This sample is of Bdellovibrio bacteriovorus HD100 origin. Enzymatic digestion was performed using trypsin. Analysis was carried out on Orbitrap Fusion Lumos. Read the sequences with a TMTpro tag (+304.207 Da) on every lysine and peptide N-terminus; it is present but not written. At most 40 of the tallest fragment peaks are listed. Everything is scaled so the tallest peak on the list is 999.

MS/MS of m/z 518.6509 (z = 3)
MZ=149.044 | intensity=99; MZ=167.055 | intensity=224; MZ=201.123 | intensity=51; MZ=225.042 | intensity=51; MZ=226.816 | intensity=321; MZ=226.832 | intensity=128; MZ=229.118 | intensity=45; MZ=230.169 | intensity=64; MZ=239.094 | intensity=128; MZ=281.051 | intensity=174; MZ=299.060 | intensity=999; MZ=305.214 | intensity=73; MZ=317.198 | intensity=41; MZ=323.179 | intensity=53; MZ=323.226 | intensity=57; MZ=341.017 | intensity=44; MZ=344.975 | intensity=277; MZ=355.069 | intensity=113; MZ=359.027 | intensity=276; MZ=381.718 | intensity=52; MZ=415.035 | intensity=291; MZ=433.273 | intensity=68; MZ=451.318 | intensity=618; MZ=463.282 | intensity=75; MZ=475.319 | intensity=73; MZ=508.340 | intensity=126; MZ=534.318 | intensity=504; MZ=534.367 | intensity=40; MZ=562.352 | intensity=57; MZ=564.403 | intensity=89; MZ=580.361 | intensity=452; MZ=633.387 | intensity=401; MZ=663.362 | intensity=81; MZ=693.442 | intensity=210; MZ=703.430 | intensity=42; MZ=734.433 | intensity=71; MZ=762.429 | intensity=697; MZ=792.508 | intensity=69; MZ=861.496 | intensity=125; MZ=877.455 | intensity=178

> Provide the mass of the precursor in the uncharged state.
The calculation (m/z − 1.00728) × 3 returns 1552.931 Da.

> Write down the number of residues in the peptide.
9 residues long.

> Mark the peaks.
762.429 = b5 | 451.318 = y1 | 534.318 = b3 | 580.361 = y2 | 633.387 = b4 | 693.442 = y3 | 861.496 = b6 | 463.282 = b2 | 305.214 = cleaved tag | 734.433 = a5 | 792.508 = y4 | 562.352 = y2-H2O | 201.123 = VE-CO internal | 229.118 = VE internal

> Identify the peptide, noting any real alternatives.
#1 SAAVEVLEK: very high

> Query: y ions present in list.
y1, y2, y3 and y4.

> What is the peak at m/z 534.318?
Ion b3 is the peak at m/z 534.318: the first 3 residues (SAA), charge 1+.

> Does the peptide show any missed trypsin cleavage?
No missed sites.

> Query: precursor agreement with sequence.
Expected m/z 518.6513; deviation -0.8 ppm.